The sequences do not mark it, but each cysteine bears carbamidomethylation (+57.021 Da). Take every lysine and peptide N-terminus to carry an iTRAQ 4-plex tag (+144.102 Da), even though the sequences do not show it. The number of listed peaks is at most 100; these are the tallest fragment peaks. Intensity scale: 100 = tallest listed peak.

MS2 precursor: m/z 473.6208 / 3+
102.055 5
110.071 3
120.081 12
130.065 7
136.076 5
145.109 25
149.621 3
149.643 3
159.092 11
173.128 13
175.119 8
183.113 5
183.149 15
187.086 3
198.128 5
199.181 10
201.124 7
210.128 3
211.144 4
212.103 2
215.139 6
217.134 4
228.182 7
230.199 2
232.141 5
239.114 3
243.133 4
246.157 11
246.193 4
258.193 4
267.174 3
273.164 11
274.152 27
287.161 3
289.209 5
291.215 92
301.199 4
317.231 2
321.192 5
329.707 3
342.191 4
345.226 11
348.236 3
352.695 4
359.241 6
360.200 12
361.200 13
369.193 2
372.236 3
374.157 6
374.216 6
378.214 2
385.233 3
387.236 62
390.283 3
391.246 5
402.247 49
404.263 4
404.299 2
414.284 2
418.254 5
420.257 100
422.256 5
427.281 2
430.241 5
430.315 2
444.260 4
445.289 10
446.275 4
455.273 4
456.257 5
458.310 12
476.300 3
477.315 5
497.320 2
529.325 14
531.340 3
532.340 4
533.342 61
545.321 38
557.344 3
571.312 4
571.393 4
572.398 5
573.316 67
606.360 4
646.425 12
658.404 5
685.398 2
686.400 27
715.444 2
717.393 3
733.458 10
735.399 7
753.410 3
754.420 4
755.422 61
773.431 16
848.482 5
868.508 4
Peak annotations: imm E (102.055), whole tag (145.109), imm W (159.092), int LS-CO (173.128), int LS-H2O (183.113), int LS (201.124), int IE-CO (215.139), int IE (243.133), a1 (246.157), y3^2+ (267.174), b1 (274.152), y1 (291.215), a2 (359.241), b2 (387.236), y2-H2O (402.247), y2 (420.257), y3 (533.342), a3 (545.321), b3 (573.316), y4 (646.425), a4 (658.404), b4 (686.400), y5-H2O (715.444), y5 (733.458), b5-H2O (755.422), b5 (773.431), b6-H2O (868.508)
Ranking:
#1 ELWLSLIEK	firm
Calculated mass: 1417.8424 Da | Share of listed intensity explained: 67% | Cleavages seen: 8 of 8 | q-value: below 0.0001 | Neutral mass: 1417.841 Da | Order not fixed by the main ion series: none

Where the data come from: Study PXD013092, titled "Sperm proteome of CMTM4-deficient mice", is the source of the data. The sample is from Mus musculus. Sample conditions: material: sperm; itraq mix: Cmtm4 knockout and wild type. The proteins had been digested by trypsin. The mass spectrometer was Q Exactive.